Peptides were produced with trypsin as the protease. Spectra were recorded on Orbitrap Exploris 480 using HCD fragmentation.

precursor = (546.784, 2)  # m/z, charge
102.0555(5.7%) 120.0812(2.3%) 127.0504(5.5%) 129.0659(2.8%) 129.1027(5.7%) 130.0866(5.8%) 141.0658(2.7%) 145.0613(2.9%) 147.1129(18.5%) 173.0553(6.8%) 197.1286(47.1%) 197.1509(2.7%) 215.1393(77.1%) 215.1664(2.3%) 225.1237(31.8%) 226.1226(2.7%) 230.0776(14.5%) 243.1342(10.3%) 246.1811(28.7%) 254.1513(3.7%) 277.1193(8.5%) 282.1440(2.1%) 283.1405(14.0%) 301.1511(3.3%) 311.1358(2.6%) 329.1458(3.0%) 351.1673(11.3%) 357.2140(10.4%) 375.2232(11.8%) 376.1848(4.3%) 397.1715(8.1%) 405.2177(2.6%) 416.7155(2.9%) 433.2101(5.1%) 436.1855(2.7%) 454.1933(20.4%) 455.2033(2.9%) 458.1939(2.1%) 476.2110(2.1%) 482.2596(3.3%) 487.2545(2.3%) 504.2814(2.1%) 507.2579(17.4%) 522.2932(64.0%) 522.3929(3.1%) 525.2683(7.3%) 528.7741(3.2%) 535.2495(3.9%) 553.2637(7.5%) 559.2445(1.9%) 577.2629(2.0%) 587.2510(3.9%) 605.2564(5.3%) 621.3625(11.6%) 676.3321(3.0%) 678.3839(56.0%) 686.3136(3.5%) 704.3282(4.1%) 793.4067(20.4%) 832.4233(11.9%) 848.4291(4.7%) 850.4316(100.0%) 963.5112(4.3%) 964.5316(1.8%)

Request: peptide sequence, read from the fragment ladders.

Precursor: m/z 546.784; charge: 2+; neutral mass: 1091.553 Da.

y series read C-terminus first; origin at water plus a proton (19.018):
y1 147.1129: +128.0951 = K
y2 246.1811: +99.0682 = V
y3 375.2232: +129.0421 = E
y4 522.2932: +147.0700 = F
y5 621.3625: +99.0693 = V
y6 678.3839: +57.0214 = G
y7 793.4067: +115.0228 = D
y8 850.4316: +57.0249 = G
y9 963.5112: +113.0796 = L/I
Going from the last y ion to the whole peptide (MH+): 129.05 = E

The peptide that matches is ELGDGVFEVK, with a calculated mass of 1091.550 Da. Note that the steps do not separate L from I.

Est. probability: 99%
Annotation: 850.43 = y8; 215.14 = a2; 522.29 = y4; 678.38 = y6; 225.12 = b2-H2O; 246.18 = y2; 454.19 = b5-H2O; 793.41 = y7; 147.11 = y1; 230.08 = internal-GDG; 832.42 = y8-H2O; 375.22 = y3; 621.36 = y5; 357.21 = y3-H2O; 243.13 = b2; 277.12 = internal-FE; 397.17 = b4-H2O; 553.26 = b6-H2O; 173.06 = internal-GD; 130.09 = y1-NH3; 102.06 = a1; 129.10 = y1-H2O; 433.21 = internal-GVFE; 376.18 = internal-VFE; 963.51 = y9; 482.26 = y9 2+; 329.15 = internal-GDGV; 145.06 = internal-GD-CO; 416.72 = y8-H2O 2+; 120.08 = immonium F; 504.28 = y4-H2O; 282.14 = b3-H2O